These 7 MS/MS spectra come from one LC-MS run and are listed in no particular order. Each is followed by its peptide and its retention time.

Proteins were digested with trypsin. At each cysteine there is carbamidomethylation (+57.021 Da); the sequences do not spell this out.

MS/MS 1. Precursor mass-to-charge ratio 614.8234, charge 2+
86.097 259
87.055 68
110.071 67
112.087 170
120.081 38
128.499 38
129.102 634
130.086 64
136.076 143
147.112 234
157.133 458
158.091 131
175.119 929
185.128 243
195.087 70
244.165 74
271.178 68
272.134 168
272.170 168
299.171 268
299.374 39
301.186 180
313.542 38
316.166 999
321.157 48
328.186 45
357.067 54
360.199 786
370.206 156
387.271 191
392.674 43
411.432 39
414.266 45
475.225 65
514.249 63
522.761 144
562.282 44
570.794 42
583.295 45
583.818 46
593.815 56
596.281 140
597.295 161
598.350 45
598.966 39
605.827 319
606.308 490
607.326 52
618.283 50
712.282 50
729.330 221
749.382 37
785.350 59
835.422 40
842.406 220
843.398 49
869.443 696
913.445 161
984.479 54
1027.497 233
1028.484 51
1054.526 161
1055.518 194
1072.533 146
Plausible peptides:
1. ALNAIDRDANR (0.99)
Annotated peaks:
86.097 259 Imm-L/I
87.055 68 Imm-N
110.071 67 none
112.087 170 Imm-R-NH3
120.081 38 none
128.499 38 none
129.102 634 none
130.086 64 none
136.076 143 none
147.112 234 none
157.133 458 a2
158.091 131 y1-NH3
175.119 929 y1
185.128 243 b2
195.087 70 none
244.165 74 none
271.178 68 a3
272.134 168 y2-NH3
272.170 168 none
299.171 268 b3
299.374 39 none
301.186 180 none
313.542 38 none
316.166 999 y5^2+
321.157 48 none
328.186 45 none
357.067 54 none
360.199 786 y3
370.206 156 b4
387.271 191 none
392.674 43 none
411.432 39 none
414.266 45 none
475.225 65 y4
514.249 63 y9-NH3^2+
522.761 144 y9^2+
562.282 44 none
570.794 42 y10-NH3^2+
583.295 45 none
583.818 46 none
593.815 56 none
596.281 140 none
597.295 161 none
598.350 45 none
598.966 39 none
605.827 319 none
606.308 490 precursor-NH3^2+
607.326 52 none
618.283 50 none
712.282 50 none
729.330 221 y6-NH3
749.382 37 none
785.350 59 none
835.422 40 none
842.406 220 y7-NH3
843.398 49 none
869.443 696 b8
913.445 161 y8-NH3
984.479 54 none
1027.497 233 y9-NH3
1028.484 51 none
1054.526 161 b10
1055.518 194 none
1072.533 146 none
RT (min): 23.2

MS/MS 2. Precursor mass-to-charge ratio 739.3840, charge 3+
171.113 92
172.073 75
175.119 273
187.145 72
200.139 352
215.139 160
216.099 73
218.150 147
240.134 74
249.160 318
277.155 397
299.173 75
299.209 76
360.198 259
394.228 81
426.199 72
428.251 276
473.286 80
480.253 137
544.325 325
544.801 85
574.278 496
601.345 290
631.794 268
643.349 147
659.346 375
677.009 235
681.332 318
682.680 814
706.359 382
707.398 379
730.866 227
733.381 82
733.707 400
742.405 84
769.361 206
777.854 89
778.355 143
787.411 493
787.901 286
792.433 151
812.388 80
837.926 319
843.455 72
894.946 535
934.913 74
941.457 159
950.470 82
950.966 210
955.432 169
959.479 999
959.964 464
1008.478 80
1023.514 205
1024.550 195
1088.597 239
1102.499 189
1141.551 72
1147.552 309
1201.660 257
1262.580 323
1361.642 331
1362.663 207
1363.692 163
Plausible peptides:
1. VAKENTVIVDGMGDKDAIANR (0.99)
Annotated peaks:
171.113 92 b2
172.073 75 none
175.119 273 y1
187.145 72 none
200.139 352 int. AK
215.139 160 none
216.099 73 int. NT
218.150 147 none
240.134 74 none
249.160 318 none
277.155 397 none
299.173 75 int. IAN
299.209 76 b3
360.198 259 y3
394.228 81 y7^2+
426.199 72 none
428.251 276 b4
473.286 80 y4
480.253 137 y9^2+
544.325 325 y5
544.801 85 none
574.278 496 y11^2+
601.345 290 none
631.794 268 y12^2+
643.349 147 b6
659.346 375 y6
677.009 235 none
681.332 318 y13^2+
682.680 814 y19^3+
706.359 382 b14-H2O^2+
707.398 379 none
730.866 227 none
733.381 82 precursor-H2O^3+
733.707 400 precursor-NH3^3+
742.405 84 b7
769.361 206 none
777.854 89 none
778.355 143 none
787.411 493 y15^2+
787.901 286 none
792.433 151 none
812.388 80 none
837.926 319 y16^2+
843.455 72 none
894.946 535 y17^2+
934.913 74 none
941.457 159 none
950.470 82 y18-H2O^2+
950.966 210 y18-NH3^2+
955.432 169 none
959.479 999 y9
959.964 464 none
1008.478 80 none
1023.514 205 y19^2+
1024.550 195 none
1088.597 239 none
1102.499 189 none
1141.551 72 none
1147.552 309 y11
1201.660 257 none
1262.580 323 y12
1361.642 331 y13
1362.663 207 none
1363.692 163 none
RT (min): 50.7

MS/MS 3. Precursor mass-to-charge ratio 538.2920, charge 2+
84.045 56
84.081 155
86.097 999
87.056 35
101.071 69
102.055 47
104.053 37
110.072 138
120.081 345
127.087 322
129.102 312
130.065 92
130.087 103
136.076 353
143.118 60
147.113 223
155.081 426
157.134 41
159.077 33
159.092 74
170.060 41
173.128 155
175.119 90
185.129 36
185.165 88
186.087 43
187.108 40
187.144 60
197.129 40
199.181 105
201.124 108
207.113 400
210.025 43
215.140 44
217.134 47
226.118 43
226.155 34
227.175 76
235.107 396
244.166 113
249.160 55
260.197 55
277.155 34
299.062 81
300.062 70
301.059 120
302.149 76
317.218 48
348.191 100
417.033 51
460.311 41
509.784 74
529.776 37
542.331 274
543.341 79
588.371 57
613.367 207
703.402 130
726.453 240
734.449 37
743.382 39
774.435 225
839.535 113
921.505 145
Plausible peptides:
1. GPFADQSLLK (0.99)
Annotated peaks:
84.045 56 Imm-Q-NH3
84.081 155 Imm-K-NH3
86.097 999 Imm-L/I
87.056 35 none
101.071 69 Imm-Q
102.055 47 none
104.053 37 none
110.072 138 none
120.081 345 Imm-F
127.087 322 a2
129.102 312 y1-H2O
130.065 92 none
130.087 103 y1-NH3
136.076 353 none
143.118 60 none
147.113 223 y1
155.081 426 b2
157.134 41 none
159.077 33 none
159.092 74 none
170.060 41 none
173.128 155 none
175.119 90 none
185.129 36 none
185.165 88 none
186.087 43 none
187.108 40 none
187.144 60 none
197.129 40 none
199.181 105 none
201.124 108 none
207.113 400 none
210.025 43 none
215.140 44 none
217.134 47 none
226.118 43 none
226.155 34 none
227.175 76 none
235.107 396 none
244.166 113 none
249.160 55 none
260.197 55 y2
277.155 34 none
299.062 81 none
300.062 70 none
301.059 120 none
302.149 76 b3
317.218 48 none
348.191 100 none
417.033 51 none
460.311 41 y4
509.784 74 y9^2+
529.776 37 precursor-NH3^2+
542.331 274 none
543.341 79 none
588.371 57 y5
613.367 207 none
703.402 130 y6
726.453 240 none
734.449 37 none
743.382 39 none
774.435 225 y7
839.535 113 none
921.505 145 y8
RT (min): 71.5

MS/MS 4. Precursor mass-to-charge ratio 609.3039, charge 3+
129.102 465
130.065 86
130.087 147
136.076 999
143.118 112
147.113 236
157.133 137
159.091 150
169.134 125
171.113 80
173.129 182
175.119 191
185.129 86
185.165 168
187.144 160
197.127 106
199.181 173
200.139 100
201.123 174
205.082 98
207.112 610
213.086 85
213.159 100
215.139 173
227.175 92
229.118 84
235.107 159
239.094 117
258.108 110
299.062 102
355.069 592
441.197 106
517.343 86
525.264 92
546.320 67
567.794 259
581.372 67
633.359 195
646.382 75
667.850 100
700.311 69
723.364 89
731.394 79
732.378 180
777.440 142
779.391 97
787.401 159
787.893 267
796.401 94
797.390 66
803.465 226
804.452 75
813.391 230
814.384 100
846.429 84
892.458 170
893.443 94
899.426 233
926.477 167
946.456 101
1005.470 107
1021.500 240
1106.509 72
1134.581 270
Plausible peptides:
1. AYQETVLEDMETLRK (0.99)
Annotated peaks:
129.102 465 y1-H2O
130.065 86 none
130.087 147 y1-NH3
136.076 999 Imm-Y
143.118 112 none
147.113 236 y1
157.133 137 none
159.091 150 none
169.134 125 none
171.113 80 none
173.129 182 int. TV-CO
175.119 191 none
185.129 86 none
185.165 168 int. VL-CO
187.144 160 int. TL-CO
197.127 106 int. TL-H2O
199.181 173 none
200.139 100 y3-NH3^2+
201.123 174 int. TV
205.082 98 none
207.112 610 a2
213.086 85 none
213.159 100 int. VL
215.139 173 int. TL
227.175 92 none
229.118 84 none
235.107 159 b2
239.094 117 none
258.108 110 int. QE
299.062 102 none
355.069 592 none
441.197 106 none
517.343 86 y4
525.264 92 none
546.320 67 none
567.794 259 y9^2+
581.372 67 none
633.359 195 none
646.382 75 y5
667.850 100 y11^2+
700.311 69 none
723.364 89 y12-H2O^2+
731.394 79 none
732.378 180 y12^2+
777.440 142 y6
779.391 97 none
787.401 159 b7-H2O
787.893 267 y13-NH3^2+
796.401 94 y13^2+
797.390 66 none
803.465 226 none
804.452 75 none
813.391 230 none
814.384 100 none
846.429 84 none
892.458 170 y7
893.443 94 none
899.426 233 none
926.477 167 none
946.456 101 none
1005.470 107 none
1021.500 240 y8
1106.509 72 none
1134.581 270 y9
RT (min): 85.5

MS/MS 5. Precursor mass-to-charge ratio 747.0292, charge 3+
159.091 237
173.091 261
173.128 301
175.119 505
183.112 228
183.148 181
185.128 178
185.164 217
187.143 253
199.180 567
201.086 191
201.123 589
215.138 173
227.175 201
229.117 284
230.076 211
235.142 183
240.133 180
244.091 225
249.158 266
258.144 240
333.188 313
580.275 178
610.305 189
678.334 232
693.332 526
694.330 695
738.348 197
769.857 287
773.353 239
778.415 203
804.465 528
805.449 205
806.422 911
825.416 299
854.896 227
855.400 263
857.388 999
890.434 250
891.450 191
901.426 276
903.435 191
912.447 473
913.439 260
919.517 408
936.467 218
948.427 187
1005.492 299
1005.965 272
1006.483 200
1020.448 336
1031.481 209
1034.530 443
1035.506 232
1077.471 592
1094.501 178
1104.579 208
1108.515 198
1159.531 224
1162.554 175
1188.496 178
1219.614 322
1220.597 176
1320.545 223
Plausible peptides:
1. FRPEYIIDQGYYNNQYR (0.90)
Annotated peaks:
159.091 237 none
173.091 261 none
173.128 301 none
175.119 505 y1
183.112 228 none
183.148 181 none
185.128 178 none
185.164 217 none
187.143 253 none
199.180 567 none
201.086 191 none
201.123 589 none
215.138 173 none
227.175 201 none
229.117 284 none
230.076 211 none
235.142 183 none
240.133 180 none
244.091 225 none
249.158 266 none
258.144 240 none
333.188 313 none
580.275 178 y4
610.305 189 b10^2+
678.334 232 none
693.332 526 b5
694.330 695 y5
738.348 197 none
769.857 287 none
773.353 239 none
778.415 203 none
804.465 528 none
805.449 205 none
806.422 911 b6
825.416 299 none
854.896 227 none
855.400 263 y13^2+
857.388 999 y6
890.434 250 none
891.450 191 none
901.426 276 none
903.435 191 none
912.447 473 none
913.439 260 none
919.517 408 b7
936.467 218 none
948.427 187 none
1005.492 299 none
1005.965 272 none
1006.483 200 none
1020.448 336 y7
1031.481 209 none
1034.530 443 b8
1035.506 232 none
1077.471 592 y8
1094.501 178 none
1104.579 208 none
1108.515 198 none
1159.531 224 none
1162.554 175 none
1188.496 178 y9-NH3
1219.614 322 b10
1220.597 176 none
1320.545 223 y10
RT (min): 82.3

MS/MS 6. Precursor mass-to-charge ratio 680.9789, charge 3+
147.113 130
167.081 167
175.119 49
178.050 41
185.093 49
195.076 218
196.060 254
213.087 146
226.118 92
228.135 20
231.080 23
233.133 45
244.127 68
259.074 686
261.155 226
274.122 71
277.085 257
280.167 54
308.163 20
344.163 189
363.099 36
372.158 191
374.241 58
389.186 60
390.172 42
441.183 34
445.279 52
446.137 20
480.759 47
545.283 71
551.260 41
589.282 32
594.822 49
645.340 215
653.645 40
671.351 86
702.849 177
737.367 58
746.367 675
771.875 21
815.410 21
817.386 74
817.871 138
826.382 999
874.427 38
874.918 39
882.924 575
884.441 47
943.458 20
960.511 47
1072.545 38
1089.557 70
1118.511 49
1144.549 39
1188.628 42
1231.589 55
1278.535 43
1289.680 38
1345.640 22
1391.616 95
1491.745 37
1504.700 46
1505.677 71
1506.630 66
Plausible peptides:
1. EM[+15.9949]ICSDTVEERETALNK (0.99)
Annotated peaks:
147.113 130 y1
167.081 167 none
175.119 49 none
178.050 41 none
185.093 49 none
195.076 218 none
196.060 254 none
213.087 146 b2-CH4SO
226.118 92 none
228.135 20 int. LN
231.080 23 none
233.133 45 none
244.127 68 y2-NH3
259.074 686 b2-H2O
261.155 226 y2
274.122 71 int. IC
277.085 257 b2
280.167 54 none
308.163 20 none
344.163 189 none
363.099 36 int. CSD
372.158 191 b3-H2O
374.241 58 y3
389.186 60 none
390.172 42 b3
441.183 34 none
445.279 52 y4
446.137 20 none
480.759 47 y8^2+
545.283 71 y9^2+
551.260 41 y14^3+
589.282 32 none
594.822 49 y10^2+
645.340 215 y11^2+
653.645 40 none
671.351 86 none
702.849 177 y12^2+
737.367 58 y13-H2O^2+
746.367 675 y13^2+
771.875 21 none
815.410 21 none
817.386 74 y14-H2O^2+
817.871 138 y14-NH3^2+
826.382 999 y14^2+
874.427 38 y15-NH3^2+
874.918 39 none
882.924 575 y15^2+
884.441 47 none
943.458 20 none
960.511 47 y8
1072.545 38 y9-NH3
1089.557 70 y9
1118.511 49 none
1144.549 39 none
1188.628 42 y10
1231.589 55 none
1278.535 43 none
1289.680 38 y11
1345.640 22 none
1391.616 95 none
1491.745 37 y13
1504.700 46 none
1505.677 71 none
1506.630 66 none
RT (min): 46.6

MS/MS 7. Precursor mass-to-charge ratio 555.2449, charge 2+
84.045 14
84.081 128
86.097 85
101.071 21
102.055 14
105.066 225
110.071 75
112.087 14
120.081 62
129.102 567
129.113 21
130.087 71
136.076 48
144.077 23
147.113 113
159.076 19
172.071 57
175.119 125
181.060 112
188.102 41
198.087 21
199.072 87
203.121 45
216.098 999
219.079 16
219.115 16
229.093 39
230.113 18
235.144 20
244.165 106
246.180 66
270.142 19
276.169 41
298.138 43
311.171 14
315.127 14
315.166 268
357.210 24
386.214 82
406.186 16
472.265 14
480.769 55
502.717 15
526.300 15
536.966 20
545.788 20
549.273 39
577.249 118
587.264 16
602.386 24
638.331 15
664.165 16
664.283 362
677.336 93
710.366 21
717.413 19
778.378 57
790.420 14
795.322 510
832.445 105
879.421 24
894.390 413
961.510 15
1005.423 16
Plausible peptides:
1. SQVMSGNACR (0.99)
Annotated peaks:
84.045 14 Imm-Q-NH3
84.081 128 none
86.097 85 none
101.071 21 Imm-Q
102.055 14 none
105.066 225 none
110.071 75 none
112.087 14 Imm-R-NH3
120.081 62 none
129.102 567 none
129.113 21 Imm-R
130.087 71 none
136.076 48 none
144.077 23 int. GN-CO
147.113 113 none
159.076 19 none
172.071 57 int. GN
175.119 125 y1
181.060 112 none
188.102 41 a2
198.087 21 b2-H2O
199.072 87 b2-NH3
203.121 45 none
216.098 999 b2
219.079 16 int. MS
219.115 16 none
229.093 39 none
230.113 18 none
235.144 20 none
244.165 106 none
246.180 66 none
270.142 19 none
276.169 41 none
298.138 43 b3-NH3
311.171 14 none
315.127 14 none
315.166 268 b3
357.210 24 none
386.214 82 none
406.186 16 y3
472.265 14 none
480.769 55 none
502.717 15 y9-H2O^2+
526.300 15 none
536.966 20 none
545.788 20 none
549.273 39 none
577.249 118 y5
587.264 16 none
602.386 24 none
638.331 15 none
664.165 16 none
664.283 362 y6
677.336 93 none
710.366 21 none
717.413 19 none
778.378 57 none
790.420 14 none
795.322 510 y7
832.445 105 none
879.421 24 none
894.390 413 y8
961.510 15 none
1005.423 16 y9-NH3
RT (min): 14.9